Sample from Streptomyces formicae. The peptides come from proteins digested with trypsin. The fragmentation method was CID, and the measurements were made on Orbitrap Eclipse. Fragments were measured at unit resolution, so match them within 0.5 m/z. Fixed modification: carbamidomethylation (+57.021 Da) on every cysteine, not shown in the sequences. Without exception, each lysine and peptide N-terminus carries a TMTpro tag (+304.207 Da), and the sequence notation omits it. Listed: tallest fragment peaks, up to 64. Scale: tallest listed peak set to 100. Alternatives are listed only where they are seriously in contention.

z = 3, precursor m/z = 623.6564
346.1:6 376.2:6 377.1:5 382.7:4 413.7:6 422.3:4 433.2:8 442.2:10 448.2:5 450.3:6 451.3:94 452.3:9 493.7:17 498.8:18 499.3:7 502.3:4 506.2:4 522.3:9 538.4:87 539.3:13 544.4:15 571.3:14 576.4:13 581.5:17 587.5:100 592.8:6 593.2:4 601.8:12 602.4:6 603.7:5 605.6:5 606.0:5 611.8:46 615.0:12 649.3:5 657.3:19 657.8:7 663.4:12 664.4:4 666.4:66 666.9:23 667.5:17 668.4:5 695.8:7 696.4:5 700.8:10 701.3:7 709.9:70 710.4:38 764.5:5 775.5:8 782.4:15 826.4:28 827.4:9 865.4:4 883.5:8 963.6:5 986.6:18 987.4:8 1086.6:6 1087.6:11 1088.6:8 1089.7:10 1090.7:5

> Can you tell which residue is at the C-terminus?
Lysine, written K.

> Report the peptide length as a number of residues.
It contains 11 residues.

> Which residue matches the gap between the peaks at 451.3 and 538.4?
The distance between the peaks is 87.1, which fits the residue mass of serine (S), 87.0.

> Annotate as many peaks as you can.
y1 +K: 451.3
y2 +S: 538.4
y4 +DE: 782.4
y5 +T: 883.5
y5²⁺: 442.2
y6²⁺ +C: 522.3
b1 +A: 376.2
b3 +SL: 576.4
b4 +S: 663.4
b5 +Y: 826.4
b5²⁺: 413.7
b6 +C: 986.6
b6²⁺: 493.7
b7 +T: 1087.6
b7²⁺: 544.4
b8²⁺ +D: 601.8
b9²⁺ +E: 666.4
b10²⁺ +S: 709.9
y3-H2O: 649.3
y4-H2O: 764.5
b8-H2O²⁺: 592.8
b9-H2O²⁺: 657.3
y1 13C: 452.3
y2 13C: 539.3
b4 13C: 664.4
b5 13C: 827.4
b6 13C: 987.4
b7 13C: 1088.6

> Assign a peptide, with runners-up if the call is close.
1) ASLSYCTDESK (0.99)

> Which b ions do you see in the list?
b1, b3, b4, b5, b6, b7, b8, b9 and b10.